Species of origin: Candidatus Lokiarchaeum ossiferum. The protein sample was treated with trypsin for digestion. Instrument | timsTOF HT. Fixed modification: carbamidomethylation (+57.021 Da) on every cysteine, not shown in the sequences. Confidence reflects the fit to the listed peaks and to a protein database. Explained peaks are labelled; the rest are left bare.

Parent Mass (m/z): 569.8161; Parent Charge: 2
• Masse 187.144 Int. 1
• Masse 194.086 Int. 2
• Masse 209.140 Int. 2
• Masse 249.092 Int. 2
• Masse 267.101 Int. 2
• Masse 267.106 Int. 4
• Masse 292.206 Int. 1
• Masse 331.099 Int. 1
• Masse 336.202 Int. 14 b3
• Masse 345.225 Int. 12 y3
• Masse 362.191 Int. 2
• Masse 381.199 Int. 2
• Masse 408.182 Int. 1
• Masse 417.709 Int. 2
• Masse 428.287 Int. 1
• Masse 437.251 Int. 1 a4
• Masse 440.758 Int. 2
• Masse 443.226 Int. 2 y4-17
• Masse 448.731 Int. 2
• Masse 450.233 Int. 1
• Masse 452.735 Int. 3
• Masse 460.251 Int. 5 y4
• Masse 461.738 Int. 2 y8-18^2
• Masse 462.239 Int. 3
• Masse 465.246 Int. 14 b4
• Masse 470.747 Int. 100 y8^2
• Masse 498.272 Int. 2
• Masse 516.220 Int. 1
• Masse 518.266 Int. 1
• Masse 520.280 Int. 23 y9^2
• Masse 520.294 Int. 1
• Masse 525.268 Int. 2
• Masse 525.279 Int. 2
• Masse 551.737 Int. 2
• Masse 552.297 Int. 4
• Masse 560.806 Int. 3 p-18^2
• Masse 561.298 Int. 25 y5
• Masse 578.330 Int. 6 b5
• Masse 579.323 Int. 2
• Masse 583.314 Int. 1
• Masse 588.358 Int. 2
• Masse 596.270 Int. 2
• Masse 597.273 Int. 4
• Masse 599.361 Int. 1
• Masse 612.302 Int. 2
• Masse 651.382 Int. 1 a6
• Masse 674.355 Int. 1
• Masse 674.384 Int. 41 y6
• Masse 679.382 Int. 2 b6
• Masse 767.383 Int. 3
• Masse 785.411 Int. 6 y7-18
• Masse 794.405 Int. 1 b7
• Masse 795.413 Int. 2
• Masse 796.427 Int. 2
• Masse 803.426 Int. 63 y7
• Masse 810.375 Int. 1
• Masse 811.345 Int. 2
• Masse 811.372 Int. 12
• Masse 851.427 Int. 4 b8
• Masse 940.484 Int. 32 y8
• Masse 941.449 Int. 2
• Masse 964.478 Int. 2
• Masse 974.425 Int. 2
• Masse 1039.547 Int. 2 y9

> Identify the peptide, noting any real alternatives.
VVHELTDGIR [0.99]

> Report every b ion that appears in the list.
b3, b4, b5, b6, b7 and b8.

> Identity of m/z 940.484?
The identity of the m/z 940.484 peak is y8: the last 8 residues (HELTDGIR), charge 1+.